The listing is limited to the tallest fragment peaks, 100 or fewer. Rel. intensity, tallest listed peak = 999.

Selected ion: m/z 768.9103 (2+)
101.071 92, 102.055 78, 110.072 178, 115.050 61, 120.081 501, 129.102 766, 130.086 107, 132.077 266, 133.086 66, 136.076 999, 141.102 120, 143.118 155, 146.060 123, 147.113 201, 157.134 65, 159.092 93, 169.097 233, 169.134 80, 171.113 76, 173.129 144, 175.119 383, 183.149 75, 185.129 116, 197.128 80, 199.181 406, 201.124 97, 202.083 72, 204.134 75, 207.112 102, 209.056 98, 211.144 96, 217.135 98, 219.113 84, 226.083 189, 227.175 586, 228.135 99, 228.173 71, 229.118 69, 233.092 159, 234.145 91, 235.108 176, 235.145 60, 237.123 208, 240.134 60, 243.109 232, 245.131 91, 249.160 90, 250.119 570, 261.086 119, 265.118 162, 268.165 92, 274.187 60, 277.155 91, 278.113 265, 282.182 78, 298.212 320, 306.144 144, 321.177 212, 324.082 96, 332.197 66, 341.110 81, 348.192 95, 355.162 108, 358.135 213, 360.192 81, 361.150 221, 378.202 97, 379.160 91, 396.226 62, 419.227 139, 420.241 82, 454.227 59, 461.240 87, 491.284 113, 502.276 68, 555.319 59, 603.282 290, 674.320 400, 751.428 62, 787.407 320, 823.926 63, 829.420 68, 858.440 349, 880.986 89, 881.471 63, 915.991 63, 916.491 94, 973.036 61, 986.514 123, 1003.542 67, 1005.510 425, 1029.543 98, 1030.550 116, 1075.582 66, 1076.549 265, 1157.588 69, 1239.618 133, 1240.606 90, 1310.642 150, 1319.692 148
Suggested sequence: LLAYAFALAGNQER 0.99
Molecular formula: C70H109N19O20 | Mass error: -2.3 ppm | Explained intensity: 40% | Backbone bonds with an ion: 9 of 13 | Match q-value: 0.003 | Protein: Alpha-2-macroglobulin (A2M, Q7SIH1) | Position in protein: 1186-1199 | Measured neutral mass: 1535.806 Da
Peak annotations: Q immonium 101.071, E immonium 102.055, F immonium 120.081, Y immonium 136.076, y1 175.119, a2 199.181, b2 227.175, internal-AGN 243.109, b3 298.212, internal-AYA 306.144, internal-FAL 332.197, internal-LAY 348.192, internal-LAYA 419.227, y5 603.282, y6 674.320, y7 787.407, y8 858.440, y9 1005.510, y10 1076.549, y11 1239.618, y12 1310.642

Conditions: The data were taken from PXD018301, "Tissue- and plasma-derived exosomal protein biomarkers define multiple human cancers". Organisms in this study: Homo sapiens and Mus musculus. Conditions of this sample: strain: Pan02 (pancreatic cancer cell line); material: exosomes from cell culture supernatant; extract: sequential ultracentrifugation, tryptic digest. Proteins were digested with trypsin. Fragmentation: HCD.